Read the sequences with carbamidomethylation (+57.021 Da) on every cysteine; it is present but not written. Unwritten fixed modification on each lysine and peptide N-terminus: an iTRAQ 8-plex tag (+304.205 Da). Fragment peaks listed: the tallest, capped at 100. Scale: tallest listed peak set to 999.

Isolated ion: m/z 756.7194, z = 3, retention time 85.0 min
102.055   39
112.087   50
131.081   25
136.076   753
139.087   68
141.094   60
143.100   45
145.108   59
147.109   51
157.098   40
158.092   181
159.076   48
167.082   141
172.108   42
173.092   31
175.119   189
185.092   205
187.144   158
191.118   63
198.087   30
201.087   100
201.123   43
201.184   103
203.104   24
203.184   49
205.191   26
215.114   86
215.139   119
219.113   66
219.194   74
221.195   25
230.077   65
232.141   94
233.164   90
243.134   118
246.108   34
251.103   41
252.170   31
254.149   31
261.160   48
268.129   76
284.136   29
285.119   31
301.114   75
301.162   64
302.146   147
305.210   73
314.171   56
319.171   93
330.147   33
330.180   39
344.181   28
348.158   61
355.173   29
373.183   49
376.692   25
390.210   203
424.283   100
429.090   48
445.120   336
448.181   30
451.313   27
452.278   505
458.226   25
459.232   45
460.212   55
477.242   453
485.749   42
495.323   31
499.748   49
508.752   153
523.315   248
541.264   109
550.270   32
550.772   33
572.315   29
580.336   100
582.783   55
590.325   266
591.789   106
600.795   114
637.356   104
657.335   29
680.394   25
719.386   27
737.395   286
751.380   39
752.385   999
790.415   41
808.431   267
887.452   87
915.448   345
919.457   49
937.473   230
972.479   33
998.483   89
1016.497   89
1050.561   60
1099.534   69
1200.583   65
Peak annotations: immonium E = 102.055, immonium R-NH3 = 112.087, internal-SA-CO = 131.081, immonium Y = 136.076, y1-NH3 = 158.092, internal-SA = 159.076, internal-EA-CO = 173.092, y1 = 175.119, internal-TT-H2O = 185.092, internal-TL-CO = 187.144, internal-AF-CO = 191.118, internal-EA = 201.087, internal-IS = 201.123, internal-TT = 203.104, y2-NH3 = 215.114, internal-TL = 215.139, internal-AF = 219.113, internal-GGD = 230.077, y2 = 232.141, internal-FI-CO = 233.164, internal-LE = 243.134, internal-SAS = 246.108, internal-FI = 261.160, internal-AGGD = 301.114, y3-H2O = 301.162, y3-NH3 = 302.146, intact tag = 305.210, internal-LEA = 314.171, y3 = 319.171, internal-EAF-H2O = 330.147, internal-TLE = 344.181, internal-EAF = 348.158, y4-NH3 = 373.183, y4 = 390.210, a1 = 424.283, b1 = 452.278, y5-H2O = 459.232, y5-NH3 = 460.212, y5 = 477.242, a2 = 495.323, b2 = 523.315, y6-H2O = 572.315, b3 = 580.336, y6 = 590.325, b4 = 637.356, y7-H2O = 719.386, y7 = 737.395, b5 = 752.385, y8-H2O = 790.415, y8 = 808.431, a6 = 887.452, b6 = 915.448, y9-H2O = 919.457, y9 = 937.473, b7-H2O = 998.483, b7 = 1016.497, y10 = 1050.561, b8-H2O = 1099.534, b9-H2O = 1200.583
Shortlist:
- FAGGDYTTTLEAFISASGR | firm, 99%
Calculated mass: 2267.1377 Da
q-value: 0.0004
Source protein: Bifunctional glutamate/proline--tRNA ligase (Eprs1, A0A8I6GJ92)

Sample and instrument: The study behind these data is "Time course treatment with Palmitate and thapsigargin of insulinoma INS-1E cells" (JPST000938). Biological source: Rattus rattus. Recorded for this sample: material: INS-1E insulinoma cells; strain: INS-1E. Proteins were digested with trypsin. The mass spectrometer used was LTQ Orbitrap Velos, with HCD as the fragmentation method.